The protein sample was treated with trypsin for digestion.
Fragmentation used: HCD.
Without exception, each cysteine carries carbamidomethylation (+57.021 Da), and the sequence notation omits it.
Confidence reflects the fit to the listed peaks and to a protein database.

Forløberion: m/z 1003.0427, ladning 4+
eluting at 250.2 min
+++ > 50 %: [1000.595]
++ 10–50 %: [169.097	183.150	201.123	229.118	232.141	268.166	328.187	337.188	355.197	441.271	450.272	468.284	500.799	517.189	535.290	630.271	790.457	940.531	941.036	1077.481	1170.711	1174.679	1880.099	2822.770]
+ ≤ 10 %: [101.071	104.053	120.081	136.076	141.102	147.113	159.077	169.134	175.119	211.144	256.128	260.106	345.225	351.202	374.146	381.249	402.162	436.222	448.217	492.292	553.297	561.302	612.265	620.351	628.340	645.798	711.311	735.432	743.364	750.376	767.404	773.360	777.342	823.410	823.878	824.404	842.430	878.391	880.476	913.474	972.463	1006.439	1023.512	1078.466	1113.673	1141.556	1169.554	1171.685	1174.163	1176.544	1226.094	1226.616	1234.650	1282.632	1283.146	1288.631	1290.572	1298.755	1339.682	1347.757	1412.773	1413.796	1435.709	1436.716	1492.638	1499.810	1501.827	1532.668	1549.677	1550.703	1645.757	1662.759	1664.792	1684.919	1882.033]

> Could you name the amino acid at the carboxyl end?
R, that is, arginine.

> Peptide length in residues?
A total of 39 residues.

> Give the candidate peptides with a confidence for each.
1) SAQDDIFTQAVNMAGLPAVSIPVALSNQGLPIGLQFIGR, 99%

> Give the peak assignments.
101.071  Q immonium
104.053  M immonium
120.081  F immonium
141.102  internal PA-CO
159.077  b2
169.097  internal PA
175.119  y1
183.150  internal LP-CO
201.123  internal SI
211.144  internal LP
229.118  internal DI
232.141  y2
260.106  internal MAG
268.166  internal GLP
345.225  y3
355.197  internal PAVS
374.146  internal NMAG
381.249  internal LPAV
402.162  b4
448.217  internal FTQA
468.284  internal PAVSI
492.292  y4
500.799  y9(2+)
517.189  b5
612.265  b6-H2O
620.351  y5
630.271  b6
777.342  b7
790.457  y7
878.391  b8
940.531  y18(2+)
941.036  y18(2+) iso1
1000.595  y9
1006.439  b9
1077.481  b10
1113.673  y10
1170.711  y11
1174.163  y23(2+)
1176.544  b11
1290.572  b12
1298.755  y12
1499.810  y14
1532.668  b15-NH3
1549.677  b15
1645.757  b16-NH3
1662.759  b16
1880.099  y18

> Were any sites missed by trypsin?
No, none.

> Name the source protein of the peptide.
Glutamyl-tRNA(Gln) amidotransferase subunit A, mitochondrial (QRSL1, Q9H0R6), residues 442 to 480.

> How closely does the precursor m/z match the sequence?
The m/z should be 1003.0358 in theory, so the error is +6.8 ppm.

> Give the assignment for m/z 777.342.
You are looking at b7 at m/z 777.342, which corresponds to the first 7 residues (SAQDDIF), charge 1+.